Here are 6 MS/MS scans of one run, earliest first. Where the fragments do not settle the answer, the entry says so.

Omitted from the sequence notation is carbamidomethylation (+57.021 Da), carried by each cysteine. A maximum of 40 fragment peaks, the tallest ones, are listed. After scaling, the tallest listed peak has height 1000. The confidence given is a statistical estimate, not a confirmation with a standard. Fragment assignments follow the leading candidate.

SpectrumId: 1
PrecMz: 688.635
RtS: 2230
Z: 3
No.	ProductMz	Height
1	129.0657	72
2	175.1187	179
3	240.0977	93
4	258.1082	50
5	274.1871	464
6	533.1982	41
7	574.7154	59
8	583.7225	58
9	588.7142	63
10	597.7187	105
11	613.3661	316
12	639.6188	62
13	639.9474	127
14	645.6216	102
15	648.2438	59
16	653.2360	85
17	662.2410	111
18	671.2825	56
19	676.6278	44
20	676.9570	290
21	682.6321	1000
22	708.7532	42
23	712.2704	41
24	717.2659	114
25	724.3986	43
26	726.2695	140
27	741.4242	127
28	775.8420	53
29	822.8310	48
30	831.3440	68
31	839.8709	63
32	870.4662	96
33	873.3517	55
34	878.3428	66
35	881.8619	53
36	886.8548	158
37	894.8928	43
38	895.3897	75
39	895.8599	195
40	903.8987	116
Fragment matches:
175.1187	y1
240.0977	b2-18
258.1082	b2
274.1871	y2
613.3661	y5
645.6216	y15(3+)
682.6321	p-18(3+)
724.3986	y6-17
741.4242	y6
775.8420	y12(2+)
839.8709	y13(2+)
870.4662	y7
894.8928	y14-18(2+)
895.3897	y14-17(2+)
903.8987	y14(2+)
Leading candidate: EQQQEQQQEEQPLEVR and a calcium ion in place of two protons (+37.947 Da), position not fixed by the fragments (90%)
Neutral mass: 2062.883 Da

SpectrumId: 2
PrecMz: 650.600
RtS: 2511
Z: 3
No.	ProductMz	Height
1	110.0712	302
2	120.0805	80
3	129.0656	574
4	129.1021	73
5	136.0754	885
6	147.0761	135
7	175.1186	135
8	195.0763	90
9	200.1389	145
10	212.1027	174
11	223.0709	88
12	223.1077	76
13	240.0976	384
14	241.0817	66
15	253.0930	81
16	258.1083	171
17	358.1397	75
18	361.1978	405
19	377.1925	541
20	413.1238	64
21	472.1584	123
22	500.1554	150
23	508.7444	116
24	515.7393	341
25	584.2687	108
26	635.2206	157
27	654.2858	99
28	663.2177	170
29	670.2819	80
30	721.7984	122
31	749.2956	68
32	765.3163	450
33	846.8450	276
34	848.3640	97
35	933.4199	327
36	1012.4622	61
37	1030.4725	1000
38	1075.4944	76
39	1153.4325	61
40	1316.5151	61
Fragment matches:
110.0712	immonium H
136.0754	immonium Y
175.1186	y1
240.0976	b2-18
241.0817	b2-17
253.0930	DH internal
258.1083	b2
377.1925	y2
413.1238	CDH internal
500.1554	SCDH internal
515.7393	y8(2+)
584.2687	y9(2+)
654.2858	PPASWD internal
721.7984	y11(2+)
846.8450	y13(2+)
933.4199	y7
1012.4622	y8-18
1030.4725	y8
Leading candidate: EQYSCDHPPASWDW(+15.99)R (30%); or EQYSCDHPPASW(+15.99)DWR (30%); or EQYSCDHPP(+15.99)ASWDWR (10%)
The doubt is over which residue is modified.
Neutral mass: 1948.778 Da

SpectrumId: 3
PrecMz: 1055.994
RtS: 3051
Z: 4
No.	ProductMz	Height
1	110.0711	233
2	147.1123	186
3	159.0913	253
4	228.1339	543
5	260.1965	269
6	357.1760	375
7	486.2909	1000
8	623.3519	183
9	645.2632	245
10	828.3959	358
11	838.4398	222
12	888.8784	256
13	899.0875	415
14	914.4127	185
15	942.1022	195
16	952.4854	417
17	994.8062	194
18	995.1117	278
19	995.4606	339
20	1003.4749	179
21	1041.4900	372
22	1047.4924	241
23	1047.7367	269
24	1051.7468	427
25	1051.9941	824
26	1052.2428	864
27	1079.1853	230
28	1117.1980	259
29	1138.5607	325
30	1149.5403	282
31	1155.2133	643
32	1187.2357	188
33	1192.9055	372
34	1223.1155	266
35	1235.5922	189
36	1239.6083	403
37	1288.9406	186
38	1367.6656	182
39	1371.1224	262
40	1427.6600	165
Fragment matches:
110.0711	immonium H
147.1123	y1
159.0913	immonium W
228.1339	b2
260.1965	y2
357.1760	b3
486.2909	y4
623.3519	y5
645.2632	b5
838.4398	y7
914.4127	b24(3+)
942.1022	y24(3+)
952.4854	y8
1003.4749	y26(3+)
1041.4900	y27(3+)
1051.7468	p-17(4+)
1051.9941	p-17(4+) iso1
1052.2428	p-17(4+) iso2
1079.1853	y28(3+)
1117.1980	y29(3+)
1138.5607	y9
1155.2133	y30(3+)
1192.9055	y31(3+)
1223.1155	y21(2+)
1235.5922	y32(3+)
1239.6083	y10
1288.9406	y33(3+)
1367.6656	y11
1371.1224	b24(2+)
1427.6600	b25(2+)
Leading candidate: LNECQLNNLNALEPDHRVESEGGLIQTWNSQHPELK plus a potassium ion in place of a proton (+37.956 Da), site not determined (90%)
Neutral mass: 4219.947 Da

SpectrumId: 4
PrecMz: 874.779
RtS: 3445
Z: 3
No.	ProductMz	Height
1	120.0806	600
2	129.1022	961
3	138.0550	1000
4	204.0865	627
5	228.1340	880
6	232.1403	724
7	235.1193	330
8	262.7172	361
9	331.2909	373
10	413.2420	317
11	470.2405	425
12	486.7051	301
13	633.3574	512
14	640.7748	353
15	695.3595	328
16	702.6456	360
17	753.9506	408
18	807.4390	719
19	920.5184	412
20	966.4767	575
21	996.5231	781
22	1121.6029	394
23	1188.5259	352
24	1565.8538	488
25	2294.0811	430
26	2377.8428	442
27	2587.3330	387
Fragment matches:
120.0806	immonium F
232.1403	y2
807.4390	y7
920.5184	y8
966.4767	y17(2+)
1121.6029	y10
Leading candidate: KNAMFVPHYN(+0.98)LNANSIIYALN(+0.98)GR (30%); or KNAMFVPHYNLN(+0.98)ANSIIYALN(+0.98)GR (15%); or KNAMFVPHYNLNANSIIYALN(+0.98)GR as its M+1 isotope (10%)
Neutral mass: 2621.315 Da

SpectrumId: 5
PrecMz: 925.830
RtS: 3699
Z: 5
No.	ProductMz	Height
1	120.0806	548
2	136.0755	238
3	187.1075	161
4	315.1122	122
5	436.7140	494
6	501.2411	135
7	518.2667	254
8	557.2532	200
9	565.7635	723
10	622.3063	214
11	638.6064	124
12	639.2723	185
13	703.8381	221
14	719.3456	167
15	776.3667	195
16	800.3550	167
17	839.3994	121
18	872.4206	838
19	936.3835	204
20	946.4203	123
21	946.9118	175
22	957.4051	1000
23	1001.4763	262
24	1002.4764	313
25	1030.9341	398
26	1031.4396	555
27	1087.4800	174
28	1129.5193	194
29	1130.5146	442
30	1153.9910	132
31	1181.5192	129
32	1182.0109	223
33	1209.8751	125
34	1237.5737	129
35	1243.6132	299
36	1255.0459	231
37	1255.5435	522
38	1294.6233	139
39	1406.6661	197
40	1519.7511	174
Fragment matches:
120.0806	immonium F
136.0755	immonium Y
315.1122	PGC internal
436.7140	y7(2+)
501.2411	b9(2+)
518.2667	y4
557.2532	b10-17(2+)
565.7635	b10(2+)
622.3063	b11(2+)
703.8381	b12(2+)
719.3456	b6
776.3667	b7
800.3550	y13(2+)
872.4206	y7
957.4051	y16(2+)
1001.4763	b9
1002.4764	b18(2+)
1030.9341	y17(2+)
1031.4396	y17(2+) iso1
1087.4800	y18(2+)
1130.5146	b10
1181.5192	y20(2+)
1182.0109	y20(2+) iso1
1243.6132	b11
1255.0459	y21(2+)
1255.5435	y21(2+) iso1
1406.6661	b12
1519.7511	b13
Leading candidate: RPSYTNGPQEIYIQQGNGIFGMIFPGCPSTYQEPQESQQR with a sodium ion in place of a proton (+21.982 Da) (unlocalised) (40%)
Neutral mass: 4624.114 Da

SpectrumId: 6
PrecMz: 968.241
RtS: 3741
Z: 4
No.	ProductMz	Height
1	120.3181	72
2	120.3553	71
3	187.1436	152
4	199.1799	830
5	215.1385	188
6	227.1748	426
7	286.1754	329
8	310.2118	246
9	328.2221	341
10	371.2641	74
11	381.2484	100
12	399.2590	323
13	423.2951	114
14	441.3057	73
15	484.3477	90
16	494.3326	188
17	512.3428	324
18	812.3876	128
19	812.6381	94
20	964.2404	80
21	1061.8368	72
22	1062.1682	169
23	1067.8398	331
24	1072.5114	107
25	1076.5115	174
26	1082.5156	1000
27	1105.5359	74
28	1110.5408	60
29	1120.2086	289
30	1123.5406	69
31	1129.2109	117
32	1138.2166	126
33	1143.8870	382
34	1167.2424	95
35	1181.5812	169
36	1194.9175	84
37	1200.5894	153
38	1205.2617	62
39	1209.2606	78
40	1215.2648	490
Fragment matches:
187.1436	IT-28 internal
199.1799	a2
215.1385	IT internal
227.1748	b2
286.1754	TLA internal
310.2118	b3-18
328.2221	b3
381.2484	AIPV internal
399.2590	ITLA internal
423.2951	b4-18
441.3057	b4
484.3477	a5
494.3326	b5-18
512.3428	b5
1082.5156	y28(3+)
1120.2086	y29(3+)
1143.8870	y30(3+)
1181.5812	y31(3+)
1215.2648	y32(3+)
Leading candidate: LITLAIPVNKPGRFESFFLSSTEAQQSYLQGFSR with a calcium ion in place of two protons (+37.947 Da); the site is not settled (40%)
Neutral mass: 3868.935 Da

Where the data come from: The study tests bulk oilseed protein isolates from rapeseed, cottonseed and soybean as cheap replacements for recombinant albumin in serum-free media for bovine muscle stem cells. The isolates were characterized by shotgun proteomics to relate their protein composition to their function in culture. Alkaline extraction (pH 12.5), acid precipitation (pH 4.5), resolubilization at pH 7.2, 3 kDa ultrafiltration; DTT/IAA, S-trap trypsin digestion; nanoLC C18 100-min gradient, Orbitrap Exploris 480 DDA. Protein cleavage by trypsin. Fragmentation: HCD; instrument: Orbitrap Exploris 480.